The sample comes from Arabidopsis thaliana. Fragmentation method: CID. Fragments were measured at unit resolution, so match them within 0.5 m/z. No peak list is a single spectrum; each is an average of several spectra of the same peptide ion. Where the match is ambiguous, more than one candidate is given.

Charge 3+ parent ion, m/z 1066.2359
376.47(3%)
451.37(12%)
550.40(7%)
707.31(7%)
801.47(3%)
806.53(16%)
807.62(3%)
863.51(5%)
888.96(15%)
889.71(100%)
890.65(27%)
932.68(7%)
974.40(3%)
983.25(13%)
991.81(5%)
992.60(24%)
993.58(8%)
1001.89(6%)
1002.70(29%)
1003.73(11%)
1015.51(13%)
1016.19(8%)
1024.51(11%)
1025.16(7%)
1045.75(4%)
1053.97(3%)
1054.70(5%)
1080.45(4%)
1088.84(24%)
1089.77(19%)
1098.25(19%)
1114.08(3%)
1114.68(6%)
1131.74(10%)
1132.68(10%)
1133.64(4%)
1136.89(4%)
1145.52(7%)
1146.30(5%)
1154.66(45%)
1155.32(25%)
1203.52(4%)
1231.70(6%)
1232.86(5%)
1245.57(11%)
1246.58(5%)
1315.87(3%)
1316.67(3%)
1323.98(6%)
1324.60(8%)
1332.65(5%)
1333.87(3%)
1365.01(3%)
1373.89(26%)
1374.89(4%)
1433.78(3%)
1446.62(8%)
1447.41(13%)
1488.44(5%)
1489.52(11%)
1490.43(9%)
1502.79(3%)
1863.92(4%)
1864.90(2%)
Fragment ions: 451.37 (y1) | 889.71 (y5) | 1002.70 (y6) | 1131.74 (y7) | 1245.57 (y21^2) | 707.31 (b4) | 806.53 (b5) | 863.51 (b6) | 992.60 (b7) | 1231.70 (b10) | 1332.65 (b11) | 1433.78 (b12) | 1863.92 (b16) | 932.68 (b16^2) | 983.25 (b17^2) | 1098.25 (b19^2) | 1154.66 (b20^2) | 1324.60 (b23^2) | 1373.89 (b24^2) | 1114.68 (y7-17) | 1315.87 (y9-18) | 1024.51 (b18-18^2) | 1132.68 (a9) | 807.62 (b5 M+1) | 890.65 (y5 M+1) | 993.58 (b7 M+1) | 1003.73 (y6 M+1) | 1864.90 (b16 M+1)
Sequence: [iTRAQ8plex]-ATTEVGEAPATTTEAETTELPEIVK[iTRAQ8plex]
Estimated confidence: 0.99
Modified residues: an iTRAQ 8-plex tag on the N-terminus and an iTRAQ 8-plex tag on K25
From protein: Protein CURVATURE THYLAKOID 1B, chloroplastic (CURT1B, Q8LCA1)
Location: 64-88
Organism: Arabidopsis thaliana